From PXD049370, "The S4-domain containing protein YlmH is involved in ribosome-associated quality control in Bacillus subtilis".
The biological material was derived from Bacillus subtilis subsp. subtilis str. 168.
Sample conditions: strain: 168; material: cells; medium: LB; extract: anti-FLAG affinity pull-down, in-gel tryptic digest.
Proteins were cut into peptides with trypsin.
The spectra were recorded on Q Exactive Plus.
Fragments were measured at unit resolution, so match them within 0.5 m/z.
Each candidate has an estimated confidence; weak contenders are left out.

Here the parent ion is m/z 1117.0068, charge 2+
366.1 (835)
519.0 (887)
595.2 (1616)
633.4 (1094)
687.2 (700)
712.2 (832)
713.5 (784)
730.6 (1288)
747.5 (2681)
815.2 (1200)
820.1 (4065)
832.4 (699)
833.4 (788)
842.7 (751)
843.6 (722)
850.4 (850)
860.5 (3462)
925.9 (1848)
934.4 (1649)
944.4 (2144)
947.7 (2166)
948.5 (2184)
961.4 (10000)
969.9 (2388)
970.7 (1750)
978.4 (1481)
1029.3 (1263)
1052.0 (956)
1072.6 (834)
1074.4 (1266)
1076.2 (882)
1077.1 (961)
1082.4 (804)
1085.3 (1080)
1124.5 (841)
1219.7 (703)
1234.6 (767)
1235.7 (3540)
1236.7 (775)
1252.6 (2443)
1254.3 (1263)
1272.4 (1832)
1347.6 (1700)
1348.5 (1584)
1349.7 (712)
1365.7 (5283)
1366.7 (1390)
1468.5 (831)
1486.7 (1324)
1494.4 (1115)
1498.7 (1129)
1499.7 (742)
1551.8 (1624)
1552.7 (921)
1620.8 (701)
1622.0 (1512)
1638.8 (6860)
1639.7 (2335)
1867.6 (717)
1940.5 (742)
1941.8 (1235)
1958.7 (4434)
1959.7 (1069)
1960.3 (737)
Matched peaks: 366.1 [b3], 595.2 [b5], 633.4 [y5], 747.5 [y6], 820.1 [y14++], 850.4 [b8-H2O], 860.5 [y7], 934.4 [y16++], 944.4 [y8-NH3], 961.4 [y8], 969.9 [y17++], 1124.5 [y9], 1234.6 [y10-H2O], 1252.6 [y10], 1272.4 [b11], 1347.6 [y11-H2O], 1348.5 [y11-H2O 13C], 1365.7 [y11], 1366.7 [y11 13C], 1486.7 [b13], 1551.8 [y13], 1552.7 [y13 13C], 1620.8 [y14-H2O], 1638.8 [y14], 1639.7 [y14 13C], 1941.8 [b17-NH3], 1958.7 [b17], 1959.7 [b17 13C]
Ranking:
1) MYANDSGELQYTLNNEDKK | 99%
Modified residues: none
Formula: C94H145N25O36S
Mass error: -0.6 ppm
Intensity explained: 62%
Backbone bonds with an ion: 12 of 18
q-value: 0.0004
Protein: Methyl-accepting chemotaxis protein McpB (mcpB, P39215)
Position in protein: 233-251
Protein's organism: Bacillus subtilis
Residues the ladder does not order: M1-Y2, N4-D5, G7-E8, N15-D17